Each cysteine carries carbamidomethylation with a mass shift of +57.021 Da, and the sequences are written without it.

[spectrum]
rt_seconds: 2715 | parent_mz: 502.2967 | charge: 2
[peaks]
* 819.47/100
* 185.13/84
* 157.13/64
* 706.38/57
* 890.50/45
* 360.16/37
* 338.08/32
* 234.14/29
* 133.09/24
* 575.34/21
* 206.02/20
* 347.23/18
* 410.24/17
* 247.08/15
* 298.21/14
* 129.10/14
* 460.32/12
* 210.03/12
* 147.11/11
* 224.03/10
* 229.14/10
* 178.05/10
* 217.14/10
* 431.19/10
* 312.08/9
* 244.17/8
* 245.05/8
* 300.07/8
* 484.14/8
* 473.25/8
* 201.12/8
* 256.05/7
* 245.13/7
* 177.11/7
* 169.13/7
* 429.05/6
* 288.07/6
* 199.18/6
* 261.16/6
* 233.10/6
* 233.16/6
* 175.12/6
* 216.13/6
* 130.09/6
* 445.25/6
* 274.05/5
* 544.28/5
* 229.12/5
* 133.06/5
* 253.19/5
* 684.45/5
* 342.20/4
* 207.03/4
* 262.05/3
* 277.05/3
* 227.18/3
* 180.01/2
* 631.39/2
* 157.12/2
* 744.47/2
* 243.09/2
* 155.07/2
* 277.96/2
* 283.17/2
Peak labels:
129.10: y1-H2O
130.09: y1-NH3
147.11: y1
157.13: a2
185.13: b2
199.18: internal IL-CO
201.12: internal LS
216.13: y2-H2O
217.14: internal IM-CO
227.18: internal IL
229.12: internal DI
234.14: y2
245.13: internal IM
247.08: internal MD
298.21: b3
342.20: internal DIL
347.23: y3
360.16: internal IMD
410.24: y7(2+)
431.19: internal AIMD
460.32: y4
473.25: internal IMDI
544.28: b5
575.34: y5
706.38: y6
819.47: y7
890.50: y8
Proposed peptide: IAIMDILSK - 0.99
Modifications: none | Formula: C45H82N10O13S | Calculated monoisotopic mass: 1002.5784 Da | Mass error: +0.5 ppm | Matched intensity: 70% | Bonds covered: 8 of 8 | Protein match: 26S proteasome non-ATPase regulatory subunit 2 (psmD2, Q54BC6) | Residues: 681-689 | Observed mass: 1002.579 Da

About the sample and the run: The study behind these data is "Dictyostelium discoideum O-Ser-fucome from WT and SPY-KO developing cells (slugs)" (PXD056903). The biological material was derived from Dictyostelium discoideum. The sample: strain: AX3; genotype: wild type; treatment: immunoprecipitation with anti-O-Ser-fucose antibody; extract: anti-FOS immunoprecipitate. Peptides were generated by digestion with trypsin. Fragmentation: HCD; instrument: Q Exactive Plus.